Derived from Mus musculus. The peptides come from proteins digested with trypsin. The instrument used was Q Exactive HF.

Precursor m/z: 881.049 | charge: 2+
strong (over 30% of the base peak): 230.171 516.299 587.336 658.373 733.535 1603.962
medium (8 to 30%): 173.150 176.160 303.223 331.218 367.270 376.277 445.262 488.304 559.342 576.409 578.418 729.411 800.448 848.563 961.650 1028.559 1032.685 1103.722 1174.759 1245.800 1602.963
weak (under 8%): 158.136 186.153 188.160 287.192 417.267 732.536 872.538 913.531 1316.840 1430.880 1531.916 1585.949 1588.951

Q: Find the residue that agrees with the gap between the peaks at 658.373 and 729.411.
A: The difference is 71.038, which corresponds to alanine (A), residue mass 71.037.

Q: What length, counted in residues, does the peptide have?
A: 10 residues in total.

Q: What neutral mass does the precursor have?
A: A neutral mass of 1760.083 Da follows from (m/z − 1.00728) × 2.

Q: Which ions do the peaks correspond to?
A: y1 at 376.277, y2 at 733.535, y3 at 848.563, y4 at 961.650, y5 at 1032.685, y6 at 1103.722, b4 at 658.373, b5 at 729.411, b6 at 800.448, b7 at 913.531, b8 at 1028.559, p-NH3^2+ at 872.538, cleaved tag at 230.171

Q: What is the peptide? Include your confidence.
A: (tmt)-VDDVAALDK(tmt)K(tmt) - fairly confident

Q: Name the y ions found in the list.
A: y1, y2, y3, y4, y5 and y6.

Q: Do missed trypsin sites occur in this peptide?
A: 1: after K9.

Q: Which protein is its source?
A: Glycogen phosphorylase, liver form (Pygl, Q9ET01), residues 716 to 725.

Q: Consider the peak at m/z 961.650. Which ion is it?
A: The peak at m/z 961.650 is assigned to y4, which represents the last 4 residues (LDKK), charge 1+.